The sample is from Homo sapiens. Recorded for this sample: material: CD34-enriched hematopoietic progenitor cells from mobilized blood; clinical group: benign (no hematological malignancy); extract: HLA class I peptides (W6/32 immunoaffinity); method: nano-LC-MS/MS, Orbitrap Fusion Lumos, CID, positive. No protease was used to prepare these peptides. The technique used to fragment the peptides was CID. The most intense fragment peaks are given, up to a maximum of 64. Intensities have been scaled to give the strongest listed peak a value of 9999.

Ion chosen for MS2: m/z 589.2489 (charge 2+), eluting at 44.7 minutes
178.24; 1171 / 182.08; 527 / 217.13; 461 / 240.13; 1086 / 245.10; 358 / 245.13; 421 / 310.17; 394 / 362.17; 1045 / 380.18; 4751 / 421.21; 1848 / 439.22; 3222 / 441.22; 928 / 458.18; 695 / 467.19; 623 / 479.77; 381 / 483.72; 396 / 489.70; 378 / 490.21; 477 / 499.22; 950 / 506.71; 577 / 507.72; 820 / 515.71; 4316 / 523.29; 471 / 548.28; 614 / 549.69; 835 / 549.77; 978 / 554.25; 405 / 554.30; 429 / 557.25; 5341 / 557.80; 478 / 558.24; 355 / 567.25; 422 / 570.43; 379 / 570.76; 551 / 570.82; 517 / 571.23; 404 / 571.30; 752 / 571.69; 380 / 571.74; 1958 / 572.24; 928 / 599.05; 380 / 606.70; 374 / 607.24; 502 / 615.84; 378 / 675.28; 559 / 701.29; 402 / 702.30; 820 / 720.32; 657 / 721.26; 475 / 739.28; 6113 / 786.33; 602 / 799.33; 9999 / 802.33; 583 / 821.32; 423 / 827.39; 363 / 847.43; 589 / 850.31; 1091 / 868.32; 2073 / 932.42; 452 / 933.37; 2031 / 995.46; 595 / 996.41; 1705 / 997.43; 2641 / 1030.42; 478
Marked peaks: 182.08 -> y(1)+, 217.13 -> a(2)+, 245.13 -> b(2)+, 310.17 -> y(2)+, 421.21 -> y(3)-H2O+, 439.22 -> y(3)+, 458.18 -> y(7)-H2O++, 467.19 -> y(7)++, 483.72 -> y(8)-CH4SO++, 489.70 -> b(8)-H2O++, 506.71 -> y(8)-H2O++, 515.71 -> y(8)++, 554.25 -> y(4)+, 557.25 -> parent-CH4SO++, 675.28 -> b(6)-CH4SO+, 701.29 -> y(5)+, 721.26 -> b(6)-H2O+, 739.28 -> b(6)+, 802.33 -> y(6)+, 850.31 -> b(7)-H2O+, 868.32 -> b(7)+, 932.42 -> b(8)-CH4SO+, 933.37 -> y(7)+, 996.41 -> b(8)+, 1030.42 -> y(8)+
Top hit: FPMTM(+15.99)DEKY
P(correct): 0.80
Close rivals: FPM(+15.99)TMDEKY 0.20
The doubt is over which residue is modified.
Protein's organism: Homo sapiens
Probable co-eluting peptide: M(+15.99)PVDPNEPTY (2+, m/z 589.75): 245.10 -> b(2)+, 380.18 -> y(3)+, 720.32 -> y(6)+, 799.33 -> b(7)+, 997.43 -> b(9)+